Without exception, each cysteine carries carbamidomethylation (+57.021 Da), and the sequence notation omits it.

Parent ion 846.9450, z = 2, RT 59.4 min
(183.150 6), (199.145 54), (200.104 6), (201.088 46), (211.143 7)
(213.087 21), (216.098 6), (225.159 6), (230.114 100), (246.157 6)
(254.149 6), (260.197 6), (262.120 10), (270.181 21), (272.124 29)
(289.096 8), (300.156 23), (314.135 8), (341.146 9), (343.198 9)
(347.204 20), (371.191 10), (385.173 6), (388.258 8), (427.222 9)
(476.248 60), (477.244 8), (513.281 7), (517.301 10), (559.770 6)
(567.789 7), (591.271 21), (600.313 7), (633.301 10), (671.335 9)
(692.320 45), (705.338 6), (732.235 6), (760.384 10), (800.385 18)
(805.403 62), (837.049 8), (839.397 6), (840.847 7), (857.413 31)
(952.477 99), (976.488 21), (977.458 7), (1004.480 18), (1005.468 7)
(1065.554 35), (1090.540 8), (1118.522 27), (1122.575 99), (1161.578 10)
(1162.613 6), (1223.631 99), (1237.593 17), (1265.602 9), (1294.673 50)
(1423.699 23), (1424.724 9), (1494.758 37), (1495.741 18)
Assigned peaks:
246.157: y2 +AR
347.204: y3 +T
476.248: y4 +E
591.271: y5 +D
692.320: y6 +T
805.403: y7 +L
952.477: y8 +F
1065.554: y9 +L
1122.575: y10 +G
1223.631: y11 +T
1294.673: y12 +A
1423.699: y13 +E
1494.758: y14 +A
199.145: b2 +VV
270.181: b3 +A
201.088: internal AE
230.114: internal ATG
272.124: internal AEA
300.156: internal VAE
343.198: internal ATGL
371.191: internal VAEA
Leading candidate: VVAEATGLFLTDETAR (confidence 99%)
Calculated monoisotopic mass: 1691.8730 Da
Intensity explained: 69%
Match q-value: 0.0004

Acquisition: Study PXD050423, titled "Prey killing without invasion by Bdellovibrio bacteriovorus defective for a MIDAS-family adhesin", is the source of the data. Proteins were digested with trypsin. Data were collected with HCD fragmentation on Q Exactive.